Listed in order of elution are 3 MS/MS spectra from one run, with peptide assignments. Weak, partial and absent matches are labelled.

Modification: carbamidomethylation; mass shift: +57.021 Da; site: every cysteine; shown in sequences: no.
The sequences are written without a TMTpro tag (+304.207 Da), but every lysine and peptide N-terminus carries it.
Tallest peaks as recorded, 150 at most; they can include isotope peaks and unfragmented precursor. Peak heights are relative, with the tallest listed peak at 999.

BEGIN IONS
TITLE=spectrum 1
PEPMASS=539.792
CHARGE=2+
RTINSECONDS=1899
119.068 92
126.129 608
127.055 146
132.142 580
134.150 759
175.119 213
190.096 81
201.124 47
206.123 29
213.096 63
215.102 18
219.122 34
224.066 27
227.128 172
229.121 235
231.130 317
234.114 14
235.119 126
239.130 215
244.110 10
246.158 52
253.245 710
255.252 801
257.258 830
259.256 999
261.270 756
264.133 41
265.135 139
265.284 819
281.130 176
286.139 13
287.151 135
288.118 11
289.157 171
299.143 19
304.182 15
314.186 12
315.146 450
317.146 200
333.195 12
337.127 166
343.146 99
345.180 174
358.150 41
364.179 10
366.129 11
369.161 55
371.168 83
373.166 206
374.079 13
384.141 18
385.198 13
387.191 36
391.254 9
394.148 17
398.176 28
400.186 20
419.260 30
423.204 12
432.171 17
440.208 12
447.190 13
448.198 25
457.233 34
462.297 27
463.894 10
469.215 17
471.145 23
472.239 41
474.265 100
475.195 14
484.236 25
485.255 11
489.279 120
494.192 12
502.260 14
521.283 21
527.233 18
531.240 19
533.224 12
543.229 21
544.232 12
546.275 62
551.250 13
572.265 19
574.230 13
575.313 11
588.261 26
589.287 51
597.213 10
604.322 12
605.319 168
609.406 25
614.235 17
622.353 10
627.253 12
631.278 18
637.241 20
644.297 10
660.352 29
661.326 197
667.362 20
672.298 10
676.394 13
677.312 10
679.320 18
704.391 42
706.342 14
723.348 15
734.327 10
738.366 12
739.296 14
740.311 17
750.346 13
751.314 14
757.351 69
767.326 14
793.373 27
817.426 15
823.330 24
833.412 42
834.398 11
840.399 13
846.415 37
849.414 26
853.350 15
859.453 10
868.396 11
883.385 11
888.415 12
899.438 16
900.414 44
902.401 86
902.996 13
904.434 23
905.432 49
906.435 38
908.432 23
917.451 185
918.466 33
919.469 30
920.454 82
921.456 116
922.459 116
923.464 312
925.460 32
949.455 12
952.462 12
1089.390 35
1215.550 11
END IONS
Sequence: NADVEAR, probability 90%
Matched peaks: 175.119 = y1 +R | 246.158 = y2 +A | 474.265 = y4 +VE | 589.287 = y5 +D | 419.260 = b1 +N | 605.319 = b3 +AD | 704.391 = b4 +V | 457.233 = y4-NH3 | 229.121 = y4-NH3++ | 572.265 = y5-NH3 | 462.297 = a2 | 676.394 = a4 | 126.129 = reporter ion | 132.142 = reporter ion | 134.150 = reporter ion

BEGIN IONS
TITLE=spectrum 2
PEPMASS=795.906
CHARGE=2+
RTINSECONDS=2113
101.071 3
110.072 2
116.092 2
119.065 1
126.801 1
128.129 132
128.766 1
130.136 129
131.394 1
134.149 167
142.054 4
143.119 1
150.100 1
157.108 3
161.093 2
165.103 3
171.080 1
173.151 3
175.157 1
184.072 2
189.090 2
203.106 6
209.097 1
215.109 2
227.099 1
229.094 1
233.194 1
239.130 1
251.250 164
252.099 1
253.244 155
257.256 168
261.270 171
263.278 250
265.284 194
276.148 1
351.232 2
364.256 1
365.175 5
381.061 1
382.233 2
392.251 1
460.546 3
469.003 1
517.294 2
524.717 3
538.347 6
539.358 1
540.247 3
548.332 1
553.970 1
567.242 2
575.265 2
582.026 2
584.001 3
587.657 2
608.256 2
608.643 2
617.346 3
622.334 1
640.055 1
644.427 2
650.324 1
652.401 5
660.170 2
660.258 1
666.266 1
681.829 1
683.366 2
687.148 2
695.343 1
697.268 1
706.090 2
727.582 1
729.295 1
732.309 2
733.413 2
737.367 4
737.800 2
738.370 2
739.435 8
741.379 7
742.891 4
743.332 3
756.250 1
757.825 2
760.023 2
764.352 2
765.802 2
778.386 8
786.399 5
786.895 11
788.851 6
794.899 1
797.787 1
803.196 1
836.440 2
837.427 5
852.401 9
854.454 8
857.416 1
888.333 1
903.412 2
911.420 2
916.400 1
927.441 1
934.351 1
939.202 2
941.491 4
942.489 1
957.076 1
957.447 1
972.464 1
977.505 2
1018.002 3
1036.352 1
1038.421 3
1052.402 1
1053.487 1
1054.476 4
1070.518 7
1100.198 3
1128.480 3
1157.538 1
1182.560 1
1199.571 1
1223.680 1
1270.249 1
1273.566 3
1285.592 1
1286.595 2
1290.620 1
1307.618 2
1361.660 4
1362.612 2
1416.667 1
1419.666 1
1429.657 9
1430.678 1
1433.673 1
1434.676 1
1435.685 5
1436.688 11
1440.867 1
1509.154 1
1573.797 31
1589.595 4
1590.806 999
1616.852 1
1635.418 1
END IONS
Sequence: SEESDSNSK, probability 60%
Matched peaks: 538.347 = y2 +SK | 652.401 = y3 +N | 739.435 = y4 +S | 854.454 = y5 +D | 941.491 = y6 +S | 1070.518 = y7 +E | 1199.571 = y8 +E | 392.251 = b1 +S | 650.324 = b3 +EE | 737.367 = b4 +S | 852.401 = b5 +D | 836.440 = y5-H2O | 837.427 = y5-NH3 | 1053.487 = y7-NH3 | 1182.560 = y8-NH3 | 364.256 = a1 | 622.334 = a3 | 786.895 = prec-H2O++ | 1590.806 = prec | 128.129 = reporter ion | 130.136 = reporter ion | 134.149 = reporter ion | 738.370 = b4 iso1 | 942.489 = y6 iso1

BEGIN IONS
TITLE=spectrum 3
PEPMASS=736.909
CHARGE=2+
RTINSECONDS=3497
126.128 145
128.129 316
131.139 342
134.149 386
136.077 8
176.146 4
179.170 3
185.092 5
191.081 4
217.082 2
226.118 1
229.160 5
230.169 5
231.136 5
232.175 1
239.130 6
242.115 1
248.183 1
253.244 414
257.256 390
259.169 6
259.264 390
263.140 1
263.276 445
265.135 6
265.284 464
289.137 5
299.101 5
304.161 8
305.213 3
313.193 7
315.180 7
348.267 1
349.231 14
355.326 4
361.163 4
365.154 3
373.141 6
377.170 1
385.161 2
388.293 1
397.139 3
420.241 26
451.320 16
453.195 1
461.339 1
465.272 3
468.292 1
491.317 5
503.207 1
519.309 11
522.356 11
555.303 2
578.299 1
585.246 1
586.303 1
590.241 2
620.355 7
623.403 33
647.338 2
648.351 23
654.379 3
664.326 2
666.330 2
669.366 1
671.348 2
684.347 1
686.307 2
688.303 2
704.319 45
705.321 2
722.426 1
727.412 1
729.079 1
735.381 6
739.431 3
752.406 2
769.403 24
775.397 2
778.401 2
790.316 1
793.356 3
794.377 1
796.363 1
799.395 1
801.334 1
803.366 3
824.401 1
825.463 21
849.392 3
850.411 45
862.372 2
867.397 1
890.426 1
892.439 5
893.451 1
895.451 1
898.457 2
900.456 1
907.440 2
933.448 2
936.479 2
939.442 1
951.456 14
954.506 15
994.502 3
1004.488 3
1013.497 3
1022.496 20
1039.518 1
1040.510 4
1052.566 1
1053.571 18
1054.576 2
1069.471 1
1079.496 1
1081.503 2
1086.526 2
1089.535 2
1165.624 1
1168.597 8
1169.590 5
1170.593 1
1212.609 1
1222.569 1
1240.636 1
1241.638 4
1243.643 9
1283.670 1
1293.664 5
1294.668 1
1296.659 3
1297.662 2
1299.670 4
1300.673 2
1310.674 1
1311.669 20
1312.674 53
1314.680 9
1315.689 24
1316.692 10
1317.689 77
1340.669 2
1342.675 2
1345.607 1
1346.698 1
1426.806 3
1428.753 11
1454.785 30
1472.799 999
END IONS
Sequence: DVESDTAK, probability 90%
Matched peaks: 451.320 = y1 +K | 522.356 = y2 +A | 623.403 = y3 +T | 825.463 = y5 +SD | 954.506 = y6 +E | 1053.571 = y7 +V | 420.241 = b1 +D | 519.309 = b2 +V | 648.351 = b3 +E | 850.411 = b5 +SD | 951.456 = b6 +T | 1022.496 = b7 +A | 933.448 = b6-H2O | 1004.488 = b7-H2O | 491.317 = a2 | 620.355 = a3 | 994.502 = a7 | 1472.799 = prec | 305.213 = cleaved tag | 126.128 = reporter ion | 128.129 = reporter ion | 131.139 = reporter ion | 134.149 = reporter ion | 1054.576 = y7 iso1

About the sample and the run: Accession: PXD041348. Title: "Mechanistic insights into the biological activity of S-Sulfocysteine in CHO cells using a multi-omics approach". The analysed material came from Cricetulus griseus. The sample: run type: fraction series; strain: CHO-K1 GS; material: cells; extract: tryptic peptides, high pH reversed-phase fraction; fraction: fraction 1. Peptides were produced with trypsin as the protease. The peptides were measured on timsTOF Pro.